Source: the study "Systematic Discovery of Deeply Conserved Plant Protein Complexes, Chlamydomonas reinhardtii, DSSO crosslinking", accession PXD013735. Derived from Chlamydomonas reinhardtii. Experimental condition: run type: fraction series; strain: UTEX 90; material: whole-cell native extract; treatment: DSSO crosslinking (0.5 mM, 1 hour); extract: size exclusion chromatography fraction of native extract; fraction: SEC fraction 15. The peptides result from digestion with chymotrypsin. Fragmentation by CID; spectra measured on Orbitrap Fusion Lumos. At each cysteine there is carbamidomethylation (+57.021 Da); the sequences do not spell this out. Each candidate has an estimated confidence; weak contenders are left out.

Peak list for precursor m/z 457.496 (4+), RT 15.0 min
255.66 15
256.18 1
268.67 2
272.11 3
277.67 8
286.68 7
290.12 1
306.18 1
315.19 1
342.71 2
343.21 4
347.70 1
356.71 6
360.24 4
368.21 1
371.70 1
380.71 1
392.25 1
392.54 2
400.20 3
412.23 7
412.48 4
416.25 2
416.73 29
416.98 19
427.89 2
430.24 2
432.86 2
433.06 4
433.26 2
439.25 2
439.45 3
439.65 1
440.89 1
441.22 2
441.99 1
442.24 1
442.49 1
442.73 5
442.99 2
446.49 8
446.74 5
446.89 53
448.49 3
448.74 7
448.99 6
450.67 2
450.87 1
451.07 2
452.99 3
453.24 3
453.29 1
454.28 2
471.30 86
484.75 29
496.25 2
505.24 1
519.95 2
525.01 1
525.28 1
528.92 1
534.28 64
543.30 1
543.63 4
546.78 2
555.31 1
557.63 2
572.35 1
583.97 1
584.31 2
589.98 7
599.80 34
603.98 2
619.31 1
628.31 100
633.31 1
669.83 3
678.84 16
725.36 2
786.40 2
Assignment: RVSKTGMVSRTQSRAY (confidence 0.99)
Modifications: none | Chemical formula: C75H131N27O24S | Explained intensity: 63% | Bond coverage: 10 of 15 | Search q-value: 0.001
Explained peaks:
- y11^2, 628.31
- b4, 471.30
- y9^2, 534.28
- y10^2, 599.80
- y8^2, 484.75
- y12^2, 678.84
- b5-H2O^2, 277.67
- b5^2, 286.68
- b3, 343.21
- y12-H2O^2, 669.83
- int TGM-H2O, 272.11
- p-H2O^4, 452.99
- y10^3, 400.20
- p-NH3^4, 453.24
- y4, 496.25
- b4-NH3, 454.28
- y15^3, 557.63
- b8^2, 430.24
- y14^2, 786.40
- int VSKT, 416.25
- y6, 725.36
- b2, 256.18
- b7^2, 380.71
- y11-H2O^2, 619.31
- b10-NH3^2, 543.30
- b10^3, 368.21
- y9-H2O^2, 525.28
- b6-H2O^2, 306.18
- b6^2, 315.19
- int TGM, 290.12
- b5, 572.35
- b7-H2O^2, 371.70
- b4-H2O, 453.29